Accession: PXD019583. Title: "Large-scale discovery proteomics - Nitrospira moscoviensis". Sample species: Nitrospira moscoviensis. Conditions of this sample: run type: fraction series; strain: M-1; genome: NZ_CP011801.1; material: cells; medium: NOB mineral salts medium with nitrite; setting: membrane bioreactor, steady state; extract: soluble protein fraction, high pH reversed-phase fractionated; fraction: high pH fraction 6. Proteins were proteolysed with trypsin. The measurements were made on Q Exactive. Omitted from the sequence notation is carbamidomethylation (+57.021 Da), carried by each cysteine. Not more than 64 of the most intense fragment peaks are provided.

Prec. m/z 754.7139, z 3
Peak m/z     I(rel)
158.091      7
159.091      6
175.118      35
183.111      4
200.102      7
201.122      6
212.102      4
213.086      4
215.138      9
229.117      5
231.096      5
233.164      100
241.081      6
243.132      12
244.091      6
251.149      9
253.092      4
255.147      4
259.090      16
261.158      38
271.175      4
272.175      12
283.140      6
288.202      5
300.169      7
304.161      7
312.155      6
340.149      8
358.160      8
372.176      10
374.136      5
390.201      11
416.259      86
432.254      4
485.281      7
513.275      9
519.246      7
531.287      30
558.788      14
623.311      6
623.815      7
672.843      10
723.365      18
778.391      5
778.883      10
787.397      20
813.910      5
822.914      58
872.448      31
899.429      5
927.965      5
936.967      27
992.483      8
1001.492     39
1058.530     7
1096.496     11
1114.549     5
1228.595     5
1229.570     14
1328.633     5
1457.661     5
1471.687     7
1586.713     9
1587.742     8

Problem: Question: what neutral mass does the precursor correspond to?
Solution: 2261.120 Da, from (m/z − 1.00728) × 3.

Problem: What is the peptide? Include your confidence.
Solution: FLEEVAQTVESLNRDN[Deamidated]GALR
Posterior probability: 99%

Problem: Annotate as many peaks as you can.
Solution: 158.091 [y1-NH3] | 175.118 [y1] | 183.111 [int. TV-H2O] | 200.102 [int. AQ] | 201.122 [int. TV] | 215.138 [int. LE-CO] | 229.117 [int. EV] | 231.096 [int. EE-CO] | 233.164 [a2] | 241.081 [int. EE-H2O] | 243.132 [int. LE] | 244.091 [int. N[Deamidated]GA] | 259.090 [int. EE] | 261.158 [b2] | 271.175 [y2-NH3] | 288.202 [y2] | 340.149 [int. EEV-H2O] | 358.160 [int. EEV] | 372.176 [int. LEE] | 390.201 [b3] | 416.259 [y4] | 519.246 [b4] | 531.287 [y5] | 558.788 [y10 2+] | 623.311 [y11 2+] | 623.815 [y11 2+ 13C] | 672.843 [y12 2+] | 723.365 [y13 2+] | 778.391 [y14-H2O 2+] | 778.883 [y14-NH3 2+] | 787.397 [y14 2+] | 813.910 [y15-H2O 2+] | 822.914 [y15 2+] | 872.448 [y16 2+] | 899.429 [y8-NH3] | 927.965 [y17-H2O 2+] | 936.967 [y17 2+] | 992.483 [y18-H2O 2+] | 1001.492 [y18 2+] | 1228.595 [y11-NH3]